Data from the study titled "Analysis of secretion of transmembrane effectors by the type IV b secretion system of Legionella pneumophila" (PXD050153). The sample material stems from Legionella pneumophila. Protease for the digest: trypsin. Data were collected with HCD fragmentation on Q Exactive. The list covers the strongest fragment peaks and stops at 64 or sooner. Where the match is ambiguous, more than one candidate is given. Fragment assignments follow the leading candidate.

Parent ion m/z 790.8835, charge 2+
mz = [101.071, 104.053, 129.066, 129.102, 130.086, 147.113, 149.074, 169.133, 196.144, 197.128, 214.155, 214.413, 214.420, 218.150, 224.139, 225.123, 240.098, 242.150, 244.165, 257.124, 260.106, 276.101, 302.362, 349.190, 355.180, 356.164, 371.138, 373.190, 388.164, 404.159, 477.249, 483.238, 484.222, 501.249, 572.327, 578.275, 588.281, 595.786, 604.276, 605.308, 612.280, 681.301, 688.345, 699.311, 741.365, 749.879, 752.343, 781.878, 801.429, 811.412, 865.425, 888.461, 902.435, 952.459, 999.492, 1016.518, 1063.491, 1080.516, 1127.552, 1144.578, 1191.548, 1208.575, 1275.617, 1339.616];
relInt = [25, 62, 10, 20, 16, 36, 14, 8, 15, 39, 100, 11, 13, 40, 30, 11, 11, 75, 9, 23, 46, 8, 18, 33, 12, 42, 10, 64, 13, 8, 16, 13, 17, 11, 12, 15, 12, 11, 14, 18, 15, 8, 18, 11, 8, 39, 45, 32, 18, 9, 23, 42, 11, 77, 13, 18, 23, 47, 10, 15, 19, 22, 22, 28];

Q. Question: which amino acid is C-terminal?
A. The residue is lysine (K).

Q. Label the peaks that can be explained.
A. 147.113 is y1 +K | 218.150 is y2 +A | 349.190 is y3 +M | 477.249 is y4 +Q | 605.308 is y5 +Q | 752.343 is y6 +M(ox) | 865.425 is y7 +I | 952.459 is y8 +S | 1080.516 is y9 +Q | 1208.575 is y10 +Q | 1339.616 is y11 +M | 242.150 is b2 +QL | 373.190 is b3 +M | 501.249 is b4 +Q | 129.102 is y1-H2O | 130.086 is y1-NH3 | 588.281 is y5-NH3 | 688.345 is y6-CH4SO | 801.429 is y7-CH4SO | 888.461 is y8-CH4SO | 1016.518 is y9-CH4SO | 1063.491 is y9-NH3 | 1144.578 is y10-CH4SO | 1191.548 is y10-NH3 | 595.786 is y10-H2O^2 | 1275.617 is y11-CH4SO | 224.139 is b2-H2O | 225.123 is b2-NH3 | 355.180 is b3-H2O | 356.164 is b3-NH3 | 483.238 is b4-H2O | 484.222 is b4-NH3 | 612.280 is b5-NH3 | 699.311 is b6-NH3 | 811.412 is b7-H2O | 101.071 is a1 | 214.155 is a2 | 781.878 is prec-H2O^2 | 257.124 is internal-QQ | 260.106 is internal-MQ | 276.101 is internal-M(ox)Q | 388.164 is internal-MQQ | 404.159 is internal-M(ox)QQ | 104.053 is imm(M)

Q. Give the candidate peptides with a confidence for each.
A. QLMQQSIM(ox)QQMAK
Estimated confidence: 99%
Other possibilities: none close

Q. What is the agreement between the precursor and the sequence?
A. The calculated value is m/z 790.8833, and the resulting error is +0.2 ppm.

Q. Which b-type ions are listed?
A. b2, b3 and b4.

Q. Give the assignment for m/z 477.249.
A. The identity of the m/z 477.249 peak is y4: the last 4 residues (QMAK), charge 1+.